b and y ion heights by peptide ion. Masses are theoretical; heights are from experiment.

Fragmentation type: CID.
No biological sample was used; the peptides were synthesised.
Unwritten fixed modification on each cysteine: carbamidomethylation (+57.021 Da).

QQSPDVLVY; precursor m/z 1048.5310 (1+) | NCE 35
344.156	10	b3
493.302	20	y4
556.236	50	b5
655.305	200	b6
705.382	350	y6
768.389	340	b7
792.414	170	y7
867.457	999	b8

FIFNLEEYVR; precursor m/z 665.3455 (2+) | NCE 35
261.160	230	b2
274.187	60	y2
408.228	60	b3
437.251	170	y3
522.271	80	b4
535.269	310	y8(2+)
566.293	270	y4
591.811	50	y9(2+)
635.355	240	b5
695.336	829	y5
764.398	60	b6
808.420	250	y6
893.440	50	b7
922.463	360	y7
1056.504	40	b8
1069.531	999	y8
1155.572	80	b9

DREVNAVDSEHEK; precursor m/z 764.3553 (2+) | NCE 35
272.135	10	b2
276.155	20	y2
401.178	20	b3
413.214	130	y3
457.714	10	y8(2+)
500.246	40	b4
542.257	20	y4
614.289	60	b5
626.781	350	b11(2+)
629.289	639	y5
685.326	60	b6
691.303	869	b12(2+)
706.842	999	y12(2+)
744.316	130	y6
784.395	200	b7
843.384	50	y7
899.422	879	b8
914.421	40	y8
986.454	60	b9
1028.464	50	y9
1115.496	380	b10
1127.533	20	y10
1252.555	150	b11
1256.575	40	y11
1381.598	30	b12

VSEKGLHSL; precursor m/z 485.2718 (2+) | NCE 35
187.108	70	b2
219.134	180	y2
316.150	20	b3
356.193	110	y3
376.208	240	b7(2+)
392.222	70	y7(2+)
419.725	999	b8(2+)
435.738	390	y8(2+)
444.245	40	b4
469.277	30	y4
526.298	130	y5
614.351	120	b6
654.393	100	y6
751.410	310	b7
783.436	120	y7
838.442	30	b8
870.468	70	y8

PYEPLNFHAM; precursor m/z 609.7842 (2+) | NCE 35
261.123	310	b2
358.154	70	y3
390.166	480	b3
415.205	20	y7(2+)
479.726	20	y8(2+)
487.219	20	b4
499.740	210	b8(2+)
505.223	90	y4
535.259	270	b9(2+)
561.258	10	y9(2+)
600.303	210	b5
619.266	50	y5
714.346	50	b6
732.350	20	y6
829.403	999	y7
861.414	50	b7
958.445	280	y8
998.473	40	b8
1121.508	50	y9

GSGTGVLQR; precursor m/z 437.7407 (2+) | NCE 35
175.119	214	y1
258.169	143	y4(2+)
303.178	785	y2
337.203	143	y6(2+)
360.151	71	b5
365.714	500	y7(2+)
409.230	214	y8(2+)
416.262	999	y3
459.220	143	b6
515.330	214	y4
572.352	999	y5
673.399	642	y6
700.362	143	b8
730.421	285	y7

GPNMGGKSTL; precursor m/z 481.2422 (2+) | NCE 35
155.081	20	b2
233.150	50	y2
269.124	90	b3
320.182	20	y3
400.165	290	b4
404.205	50	y8(2+)
415.695	140	b9(2+)
448.277	70	y4
452.731	70	y9(2+)
457.186	90	b5
505.298	180	y5
514.208	30	b6
562.320	999	y6
642.303	120	b7
693.360	260	y7
729.335	70	b8
807.403	150	y8
830.383	230	b9

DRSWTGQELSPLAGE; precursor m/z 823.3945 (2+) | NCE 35
272.135	10	b2
276.119	50	y3
389.203	10	y4
486.256	669	y5
545.247	70	b4
573.288	420	y6
580.770	10	b10(2+)
629.297	30	b11(2+)
646.294	110	b5
685.839	70	b12(2+)
686.372	100	y7
703.316	120	b6
721.357	719	b13(2+)
749.868	240	b14(2+)
765.881	70	y14(2+)
815.415	30	y8
831.374	120	b7
943.473	30	y9
960.417	130	b8
1000.495	90	y10
1073.501	619	b9
1101.542	70	y11
1160.533	999	b10
1370.670	170	b12
1374.654	30	y13
1441.707	30	b13

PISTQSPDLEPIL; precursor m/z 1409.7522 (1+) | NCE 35
527.282	30	b5
614.314	70	b6
711.367	30	b7
796.445	200	y7
826.394	110	b8
883.477	100	y8
939.478	140	b9
1011.536	30	y9
1068.521	999	b10
1112.583	20	y10
1165.573	30	b11
1199.615	60	y11
1278.658	390	b12